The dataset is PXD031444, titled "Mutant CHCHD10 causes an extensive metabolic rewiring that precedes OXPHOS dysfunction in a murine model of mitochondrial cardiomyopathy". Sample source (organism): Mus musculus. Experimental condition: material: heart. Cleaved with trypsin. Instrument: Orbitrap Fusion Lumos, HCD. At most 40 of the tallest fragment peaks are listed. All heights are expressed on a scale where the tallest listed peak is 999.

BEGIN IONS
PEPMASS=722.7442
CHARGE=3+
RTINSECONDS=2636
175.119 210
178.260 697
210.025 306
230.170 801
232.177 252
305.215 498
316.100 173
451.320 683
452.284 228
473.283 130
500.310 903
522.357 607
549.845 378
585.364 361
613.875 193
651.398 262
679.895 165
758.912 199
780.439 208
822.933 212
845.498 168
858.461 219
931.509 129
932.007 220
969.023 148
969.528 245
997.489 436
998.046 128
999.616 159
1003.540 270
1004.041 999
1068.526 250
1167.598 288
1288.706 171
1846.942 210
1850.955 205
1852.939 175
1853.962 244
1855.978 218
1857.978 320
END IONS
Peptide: [TMTpro]-FK[TMTpro]DVAGC[Carbamidomethyl]EEAK[TMTpro] (very high, 99%)
Modified residues: a TMTpro tag on the N-terminus, a TMTpro tag on K2, carbamidomethylation on C7 and a TMTpro tag on K11; Formula: C77[13C]21H159N17[15N]6O28S; Precursor mass error: +6.2 ppm; Share of listed intensity explained: 46%; Protein: Mitochondrial inner membrane m-AAA protease component AFG3L2 (Afg3l2, Q8JZQ2); Location: 306-316; Taxon: Mus musculus; Observed mass: 2165.211 Da; Order not fixed by the main ion series: K2-D3
Assigned peaks: 451.320 = y_1+, 522.357 = y_2+, 651.398 = y_3+, 780.439 = y_4+, 997.489 = y_6+, 1068.526 = y_7+, 1167.598 = y_8+, 452.284 = b_1+, 999.616 = b_3+, 500.310 = b_3++, 549.845 = b_4++, 585.364 = b_5++, 613.875 = b_6++, 822.933 = b_9++, 858.461 = b_10++, 305.215 = tag ion